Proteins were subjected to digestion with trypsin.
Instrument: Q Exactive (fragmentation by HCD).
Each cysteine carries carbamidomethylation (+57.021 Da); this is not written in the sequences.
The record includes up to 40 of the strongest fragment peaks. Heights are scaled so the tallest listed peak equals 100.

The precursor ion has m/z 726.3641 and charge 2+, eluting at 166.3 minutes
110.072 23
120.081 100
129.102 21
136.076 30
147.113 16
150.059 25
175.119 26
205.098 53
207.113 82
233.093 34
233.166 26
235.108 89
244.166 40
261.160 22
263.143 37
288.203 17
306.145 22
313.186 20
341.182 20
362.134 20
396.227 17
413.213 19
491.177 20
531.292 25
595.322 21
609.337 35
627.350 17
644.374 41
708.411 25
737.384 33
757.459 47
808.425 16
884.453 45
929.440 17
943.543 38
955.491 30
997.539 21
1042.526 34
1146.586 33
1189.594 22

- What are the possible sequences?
  * SFAPDKPGEIFLM, 99%

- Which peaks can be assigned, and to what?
  120.081 imm F; 150.059 y1; 207.113 a2; 235.108 b2; 263.143 y2; 306.145 b3; 341.182 PDK internal; 929.440 b9; 1042.526 b10; 1146.586 y10; 1189.594 b11

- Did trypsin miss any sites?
  No site was missed.

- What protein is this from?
  Serum paraoxonase/arylesterase 2 (PON2, Q90952, Gallus gallus), residues 76 to 88 (shared; other genes: 1).

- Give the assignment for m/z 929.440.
  The ion at m/z 929.440 is b9, corresponding to the first 9 residues (SFAPDKPGE), charge 1+.

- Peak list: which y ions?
  y1, y2 and y10.